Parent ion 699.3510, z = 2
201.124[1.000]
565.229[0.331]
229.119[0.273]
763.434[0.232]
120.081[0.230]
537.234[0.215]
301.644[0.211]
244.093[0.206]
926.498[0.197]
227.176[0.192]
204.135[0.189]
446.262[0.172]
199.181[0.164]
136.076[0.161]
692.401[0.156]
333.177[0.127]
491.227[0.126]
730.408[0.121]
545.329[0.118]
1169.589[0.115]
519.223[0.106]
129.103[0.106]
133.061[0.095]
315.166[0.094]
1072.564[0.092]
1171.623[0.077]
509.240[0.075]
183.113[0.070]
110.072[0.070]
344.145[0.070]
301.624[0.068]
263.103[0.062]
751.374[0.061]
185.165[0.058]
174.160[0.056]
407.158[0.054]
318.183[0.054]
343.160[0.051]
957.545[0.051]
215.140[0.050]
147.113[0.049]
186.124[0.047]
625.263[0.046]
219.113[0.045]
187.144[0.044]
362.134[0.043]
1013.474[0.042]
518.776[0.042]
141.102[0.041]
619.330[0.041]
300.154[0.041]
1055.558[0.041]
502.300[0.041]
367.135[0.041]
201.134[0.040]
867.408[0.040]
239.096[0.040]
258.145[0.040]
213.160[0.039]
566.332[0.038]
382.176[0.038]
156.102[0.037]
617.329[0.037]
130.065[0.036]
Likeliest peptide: DIDQYAFVLEGK (0.99)
Mods: none
Formula: C64H96N14O21
Precursor error: +0.0 ppm
Backbone bonds with an ion: 10 of 11
Measured neutral mass: 1396.687 Da
Residues the ladder does not order: D1-I2
Interpreted peaks: 147.113 = y1 | 204.135 = y2 | 333.177 = y3 | 446.262 = y4 | 545.329 = y5 | 692.401 = y6 | 763.434 = y7 | 926.498 = y8 | 1169.589 = y10 | 229.119 = b2 | 344.145 = b3 | 129.103 = y1-H2O | 186.124 = y2-H2O | 315.166 = y3-H2O | 518.776 = y9-H2O^2 | 201.124 = a2 | 185.165 = int VL-CO | 213.160 = int VL | 219.113 = int AF | 244.093 = int DQ | 300.154 = int LEG | 318.183 = int AFV | 382.176 = int YAF | 407.158 = int DQY | 120.081 = Imm-F | 136.076 = Imm-Y

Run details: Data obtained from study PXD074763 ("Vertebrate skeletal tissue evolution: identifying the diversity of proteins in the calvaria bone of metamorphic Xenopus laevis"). Organism(s): Xenopus laevis. Protease for the digest: trypsin. Instrument: Q Exactive HF-X, HCD.